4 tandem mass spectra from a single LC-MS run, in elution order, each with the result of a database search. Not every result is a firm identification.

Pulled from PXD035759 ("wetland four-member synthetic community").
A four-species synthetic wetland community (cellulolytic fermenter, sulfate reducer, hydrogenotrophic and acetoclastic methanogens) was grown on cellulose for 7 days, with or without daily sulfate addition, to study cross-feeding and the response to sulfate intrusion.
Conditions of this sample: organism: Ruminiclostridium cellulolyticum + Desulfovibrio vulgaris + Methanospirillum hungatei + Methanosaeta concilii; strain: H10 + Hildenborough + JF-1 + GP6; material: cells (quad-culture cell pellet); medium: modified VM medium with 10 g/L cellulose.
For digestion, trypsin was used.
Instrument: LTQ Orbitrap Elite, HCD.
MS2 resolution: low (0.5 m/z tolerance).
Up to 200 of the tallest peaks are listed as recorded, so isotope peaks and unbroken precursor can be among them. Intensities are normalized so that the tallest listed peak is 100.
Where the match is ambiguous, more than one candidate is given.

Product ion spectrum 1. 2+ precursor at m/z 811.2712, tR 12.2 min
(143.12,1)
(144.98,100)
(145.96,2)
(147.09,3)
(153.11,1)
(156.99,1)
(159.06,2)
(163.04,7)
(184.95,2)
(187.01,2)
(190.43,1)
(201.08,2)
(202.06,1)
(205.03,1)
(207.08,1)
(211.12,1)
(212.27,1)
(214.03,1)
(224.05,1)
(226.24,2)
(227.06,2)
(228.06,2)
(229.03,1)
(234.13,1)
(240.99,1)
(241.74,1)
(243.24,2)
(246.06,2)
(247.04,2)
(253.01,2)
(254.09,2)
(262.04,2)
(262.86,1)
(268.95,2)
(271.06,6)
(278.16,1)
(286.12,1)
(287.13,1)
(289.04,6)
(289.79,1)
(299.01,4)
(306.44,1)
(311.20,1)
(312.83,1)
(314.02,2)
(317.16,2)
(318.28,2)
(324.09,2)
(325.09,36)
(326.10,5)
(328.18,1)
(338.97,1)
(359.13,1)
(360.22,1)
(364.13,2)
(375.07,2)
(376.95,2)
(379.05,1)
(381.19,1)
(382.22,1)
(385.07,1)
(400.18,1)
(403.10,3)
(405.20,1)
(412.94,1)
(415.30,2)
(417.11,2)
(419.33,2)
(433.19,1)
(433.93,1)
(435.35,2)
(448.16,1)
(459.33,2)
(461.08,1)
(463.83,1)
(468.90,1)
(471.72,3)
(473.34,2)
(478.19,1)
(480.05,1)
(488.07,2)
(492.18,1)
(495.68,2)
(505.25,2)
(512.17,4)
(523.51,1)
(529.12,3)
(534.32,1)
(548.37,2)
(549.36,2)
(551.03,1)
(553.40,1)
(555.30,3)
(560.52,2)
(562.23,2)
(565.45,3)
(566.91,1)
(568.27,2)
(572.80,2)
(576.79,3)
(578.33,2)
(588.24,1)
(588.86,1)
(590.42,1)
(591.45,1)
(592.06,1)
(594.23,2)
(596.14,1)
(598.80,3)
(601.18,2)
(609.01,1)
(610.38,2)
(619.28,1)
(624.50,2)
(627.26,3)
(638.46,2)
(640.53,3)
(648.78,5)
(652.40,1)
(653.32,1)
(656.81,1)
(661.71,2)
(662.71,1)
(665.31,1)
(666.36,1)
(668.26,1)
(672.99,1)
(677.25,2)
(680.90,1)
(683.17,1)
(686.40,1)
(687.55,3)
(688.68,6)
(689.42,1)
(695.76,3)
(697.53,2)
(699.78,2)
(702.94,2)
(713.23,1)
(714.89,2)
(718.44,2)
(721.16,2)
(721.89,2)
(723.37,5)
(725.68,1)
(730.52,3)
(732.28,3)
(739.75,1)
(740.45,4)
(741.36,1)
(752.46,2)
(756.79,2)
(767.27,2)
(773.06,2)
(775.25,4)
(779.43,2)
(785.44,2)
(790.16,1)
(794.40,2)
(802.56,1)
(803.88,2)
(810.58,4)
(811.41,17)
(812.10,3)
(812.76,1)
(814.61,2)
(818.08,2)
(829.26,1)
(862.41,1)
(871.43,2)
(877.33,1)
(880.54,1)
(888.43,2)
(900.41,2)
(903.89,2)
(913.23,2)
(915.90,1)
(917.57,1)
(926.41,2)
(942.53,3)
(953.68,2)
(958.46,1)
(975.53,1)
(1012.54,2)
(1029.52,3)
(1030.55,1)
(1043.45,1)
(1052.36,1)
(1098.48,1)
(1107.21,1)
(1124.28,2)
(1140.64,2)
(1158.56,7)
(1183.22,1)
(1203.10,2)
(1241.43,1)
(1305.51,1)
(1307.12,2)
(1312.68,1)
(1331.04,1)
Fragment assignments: -
Assignment: unidentified

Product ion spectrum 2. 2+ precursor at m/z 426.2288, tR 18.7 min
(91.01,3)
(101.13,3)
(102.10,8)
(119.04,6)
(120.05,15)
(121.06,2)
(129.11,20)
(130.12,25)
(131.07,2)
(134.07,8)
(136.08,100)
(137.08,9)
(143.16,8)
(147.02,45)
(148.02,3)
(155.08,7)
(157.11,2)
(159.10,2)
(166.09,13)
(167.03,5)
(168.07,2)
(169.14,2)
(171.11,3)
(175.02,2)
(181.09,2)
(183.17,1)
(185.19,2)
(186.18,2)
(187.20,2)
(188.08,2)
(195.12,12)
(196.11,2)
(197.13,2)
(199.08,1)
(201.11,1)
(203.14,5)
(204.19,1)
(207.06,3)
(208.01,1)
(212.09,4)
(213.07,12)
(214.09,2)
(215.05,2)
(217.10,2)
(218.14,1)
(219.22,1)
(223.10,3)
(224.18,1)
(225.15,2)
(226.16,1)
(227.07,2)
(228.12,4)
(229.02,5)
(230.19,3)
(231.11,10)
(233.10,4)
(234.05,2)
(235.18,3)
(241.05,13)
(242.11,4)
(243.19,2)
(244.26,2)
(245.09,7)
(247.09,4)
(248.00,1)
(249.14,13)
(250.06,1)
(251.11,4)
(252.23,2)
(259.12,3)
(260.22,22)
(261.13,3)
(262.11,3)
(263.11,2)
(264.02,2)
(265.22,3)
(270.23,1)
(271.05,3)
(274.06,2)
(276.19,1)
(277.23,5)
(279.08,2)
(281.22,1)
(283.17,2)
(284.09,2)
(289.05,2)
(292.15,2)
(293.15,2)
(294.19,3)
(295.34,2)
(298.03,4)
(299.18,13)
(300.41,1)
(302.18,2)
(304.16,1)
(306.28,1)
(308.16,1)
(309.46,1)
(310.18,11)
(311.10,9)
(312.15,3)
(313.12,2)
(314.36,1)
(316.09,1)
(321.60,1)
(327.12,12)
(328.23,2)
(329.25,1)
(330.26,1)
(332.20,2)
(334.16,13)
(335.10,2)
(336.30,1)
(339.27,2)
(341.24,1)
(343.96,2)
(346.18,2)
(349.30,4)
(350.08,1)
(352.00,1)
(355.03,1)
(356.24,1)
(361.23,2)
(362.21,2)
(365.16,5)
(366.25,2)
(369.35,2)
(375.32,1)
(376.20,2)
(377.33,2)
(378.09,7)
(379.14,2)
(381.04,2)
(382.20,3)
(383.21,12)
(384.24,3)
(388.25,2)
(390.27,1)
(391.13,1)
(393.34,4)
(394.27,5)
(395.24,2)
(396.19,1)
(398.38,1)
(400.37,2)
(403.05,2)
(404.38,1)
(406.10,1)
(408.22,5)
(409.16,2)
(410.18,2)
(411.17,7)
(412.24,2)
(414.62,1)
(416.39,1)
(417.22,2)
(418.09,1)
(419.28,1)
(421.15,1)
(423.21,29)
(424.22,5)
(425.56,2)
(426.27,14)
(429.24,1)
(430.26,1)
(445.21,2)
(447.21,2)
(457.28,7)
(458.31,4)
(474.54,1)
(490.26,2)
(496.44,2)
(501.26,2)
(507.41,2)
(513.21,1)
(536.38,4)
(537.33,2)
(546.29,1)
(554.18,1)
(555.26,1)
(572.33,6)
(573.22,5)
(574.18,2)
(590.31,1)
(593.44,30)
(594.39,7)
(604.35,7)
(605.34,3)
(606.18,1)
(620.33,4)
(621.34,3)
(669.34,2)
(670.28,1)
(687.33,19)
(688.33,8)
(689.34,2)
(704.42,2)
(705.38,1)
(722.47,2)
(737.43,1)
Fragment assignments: 136.08 imm Y, 147.02 y(1), 593.44 y(5), 423.21 y(3), 130.12 y(1)-NH3, 260.22 y(2), 129.11 y(1)-H2O, 687.33 b(6)-H2O, 241.05 b(2)-H2O, 231.11 a(2), 688.33 b(6)-H2O isotope, 102.10 a(1), 594.39 y(5) isotope, 411.17 b(4)-H2O, 424.22 y(3) isotope, 536.38 y(4), 259.12 b(2), 722.47 y(6), 412.24 b(4)-H2O isotope, 537.33 y(4) isotope
Assignment: EEGLYIK 95%
Taxon: Ruminiclostridium cellulolyticum

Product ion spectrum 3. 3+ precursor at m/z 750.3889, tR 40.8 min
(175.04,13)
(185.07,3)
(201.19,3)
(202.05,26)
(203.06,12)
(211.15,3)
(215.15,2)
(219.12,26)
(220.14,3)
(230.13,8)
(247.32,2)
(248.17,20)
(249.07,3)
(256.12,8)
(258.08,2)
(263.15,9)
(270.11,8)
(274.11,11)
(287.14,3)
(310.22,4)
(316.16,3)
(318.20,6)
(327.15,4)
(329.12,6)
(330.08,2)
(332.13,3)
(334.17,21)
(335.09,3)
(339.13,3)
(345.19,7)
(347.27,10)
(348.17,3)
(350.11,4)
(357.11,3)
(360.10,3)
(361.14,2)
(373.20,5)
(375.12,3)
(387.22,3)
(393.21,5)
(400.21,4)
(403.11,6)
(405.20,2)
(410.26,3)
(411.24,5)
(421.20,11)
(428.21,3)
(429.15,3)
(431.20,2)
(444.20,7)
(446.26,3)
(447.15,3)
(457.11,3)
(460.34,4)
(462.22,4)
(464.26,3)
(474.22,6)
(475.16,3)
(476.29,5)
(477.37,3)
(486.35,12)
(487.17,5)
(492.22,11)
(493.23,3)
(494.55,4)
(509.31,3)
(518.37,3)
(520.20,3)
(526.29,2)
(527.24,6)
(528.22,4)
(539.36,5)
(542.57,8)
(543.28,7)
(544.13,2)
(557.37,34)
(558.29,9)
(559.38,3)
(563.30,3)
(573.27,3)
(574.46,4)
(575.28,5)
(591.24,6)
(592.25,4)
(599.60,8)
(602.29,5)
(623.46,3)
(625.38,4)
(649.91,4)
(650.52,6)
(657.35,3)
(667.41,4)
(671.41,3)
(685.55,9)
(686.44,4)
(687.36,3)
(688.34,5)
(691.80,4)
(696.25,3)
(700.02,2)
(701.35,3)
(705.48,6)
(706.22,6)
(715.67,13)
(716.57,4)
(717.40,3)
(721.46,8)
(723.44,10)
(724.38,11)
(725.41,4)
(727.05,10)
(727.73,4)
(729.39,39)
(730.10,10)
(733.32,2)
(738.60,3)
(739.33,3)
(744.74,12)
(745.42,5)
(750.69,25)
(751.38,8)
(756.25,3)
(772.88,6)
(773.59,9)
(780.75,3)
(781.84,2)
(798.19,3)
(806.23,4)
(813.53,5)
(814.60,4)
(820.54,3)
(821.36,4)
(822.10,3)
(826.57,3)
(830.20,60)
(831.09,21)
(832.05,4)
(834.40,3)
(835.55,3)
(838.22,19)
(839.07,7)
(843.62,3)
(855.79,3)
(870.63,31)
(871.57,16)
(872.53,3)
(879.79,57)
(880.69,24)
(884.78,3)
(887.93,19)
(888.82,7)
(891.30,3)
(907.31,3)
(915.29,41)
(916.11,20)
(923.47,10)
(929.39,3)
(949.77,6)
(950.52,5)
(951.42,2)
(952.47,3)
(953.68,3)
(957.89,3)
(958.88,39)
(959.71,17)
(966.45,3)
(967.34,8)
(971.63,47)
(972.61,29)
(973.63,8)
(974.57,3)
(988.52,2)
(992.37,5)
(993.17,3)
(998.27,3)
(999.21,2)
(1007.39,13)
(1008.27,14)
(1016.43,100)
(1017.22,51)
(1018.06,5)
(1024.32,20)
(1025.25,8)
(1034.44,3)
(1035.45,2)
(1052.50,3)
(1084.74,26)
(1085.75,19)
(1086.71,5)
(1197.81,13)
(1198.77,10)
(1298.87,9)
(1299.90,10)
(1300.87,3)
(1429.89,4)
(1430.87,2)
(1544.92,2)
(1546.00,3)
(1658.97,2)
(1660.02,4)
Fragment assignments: 1016.43 y(19)++, 830.20 y(15)++, 879.79 y(16)++, 971.63 y(9), 915.29 y(17)++, 958.88 y(18)++, 557.37 y(5), 870.63 y(8), 972.61 y(9) isotope, 219.12 b(2), 1084.74 y(10), 334.17 b(3), 248.17 y(2), 1085.75 y(10) isotope, 871.57 y(8) isotope, 1197.81 y(11), 715.67 y(13)++, 486.35 y(9)++, 744.74 p-H2O+++, 421.20 b(4), 492.22 b(5), 347.27 y(3), 727.05 y(20)+++, 1198.77 y(11) isotope, 1298.87 y(12), 558.29 y(5) isotope, 685.55 y(6), 474.22 b(5)-H2O, 591.24 b(6), 688.34 b(7)-NH3, 813.53 y(7), 539.36 y(5)-H2O, 460.34 y(4), 1429.89 y(13), 686.44 y(6) isotope, 573.27 b(6)-H2O, 316.16 b(3)-H2O, 1052.50 b(10), 493.23 b(5) isotope, 1546.00 y(14) isotope, 1430.87 y(13) isotope, 1658.97 y(15), 1544.92 y(14)
Assignment: AM[Oxidation]DSAVNDMTLITGQKPIVTK 99%
Taxon: Ruminiclostridium cellulolyticum

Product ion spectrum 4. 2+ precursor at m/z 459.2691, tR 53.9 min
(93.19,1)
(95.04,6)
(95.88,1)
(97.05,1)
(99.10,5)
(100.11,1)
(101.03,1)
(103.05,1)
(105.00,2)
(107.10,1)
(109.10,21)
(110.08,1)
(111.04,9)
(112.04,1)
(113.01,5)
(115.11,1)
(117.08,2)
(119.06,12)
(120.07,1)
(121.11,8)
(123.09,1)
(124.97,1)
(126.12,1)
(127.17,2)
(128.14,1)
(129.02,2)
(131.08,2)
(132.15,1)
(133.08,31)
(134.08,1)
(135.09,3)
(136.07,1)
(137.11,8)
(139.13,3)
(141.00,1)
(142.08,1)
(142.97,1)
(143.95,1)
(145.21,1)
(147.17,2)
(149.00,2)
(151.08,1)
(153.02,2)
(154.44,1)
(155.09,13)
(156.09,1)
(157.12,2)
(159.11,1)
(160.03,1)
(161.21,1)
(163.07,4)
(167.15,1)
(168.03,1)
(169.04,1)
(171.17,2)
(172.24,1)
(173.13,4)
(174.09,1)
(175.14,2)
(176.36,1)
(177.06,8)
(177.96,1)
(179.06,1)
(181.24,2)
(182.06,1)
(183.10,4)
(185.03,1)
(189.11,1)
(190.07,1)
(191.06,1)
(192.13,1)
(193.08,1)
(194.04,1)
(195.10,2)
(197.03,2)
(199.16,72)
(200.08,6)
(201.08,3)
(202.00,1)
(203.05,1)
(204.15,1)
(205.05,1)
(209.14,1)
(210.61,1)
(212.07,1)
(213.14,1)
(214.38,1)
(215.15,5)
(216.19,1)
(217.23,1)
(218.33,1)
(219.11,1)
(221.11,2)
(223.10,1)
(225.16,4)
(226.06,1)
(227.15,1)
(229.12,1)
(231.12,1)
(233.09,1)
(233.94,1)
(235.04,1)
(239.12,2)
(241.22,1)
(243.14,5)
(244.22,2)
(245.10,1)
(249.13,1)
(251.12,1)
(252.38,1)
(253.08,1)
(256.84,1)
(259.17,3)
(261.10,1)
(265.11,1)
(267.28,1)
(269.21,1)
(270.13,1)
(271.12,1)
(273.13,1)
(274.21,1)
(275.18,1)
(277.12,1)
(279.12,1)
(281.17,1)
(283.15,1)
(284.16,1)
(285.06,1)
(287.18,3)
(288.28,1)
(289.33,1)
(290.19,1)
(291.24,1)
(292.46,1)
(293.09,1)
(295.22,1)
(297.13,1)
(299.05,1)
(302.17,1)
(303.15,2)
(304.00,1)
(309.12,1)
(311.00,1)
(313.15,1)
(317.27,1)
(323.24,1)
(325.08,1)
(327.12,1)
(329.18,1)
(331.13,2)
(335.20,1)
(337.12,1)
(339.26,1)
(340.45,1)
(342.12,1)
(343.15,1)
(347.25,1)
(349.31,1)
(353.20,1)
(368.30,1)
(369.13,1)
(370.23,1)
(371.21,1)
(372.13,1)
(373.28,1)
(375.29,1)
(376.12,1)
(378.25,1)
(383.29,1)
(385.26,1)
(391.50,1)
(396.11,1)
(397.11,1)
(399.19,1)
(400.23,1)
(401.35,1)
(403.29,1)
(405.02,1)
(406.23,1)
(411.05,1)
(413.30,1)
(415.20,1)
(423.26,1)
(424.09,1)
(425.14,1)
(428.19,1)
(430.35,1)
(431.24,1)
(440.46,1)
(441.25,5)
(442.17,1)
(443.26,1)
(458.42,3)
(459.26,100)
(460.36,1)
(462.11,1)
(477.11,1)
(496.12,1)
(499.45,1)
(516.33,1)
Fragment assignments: -
Assignment: none found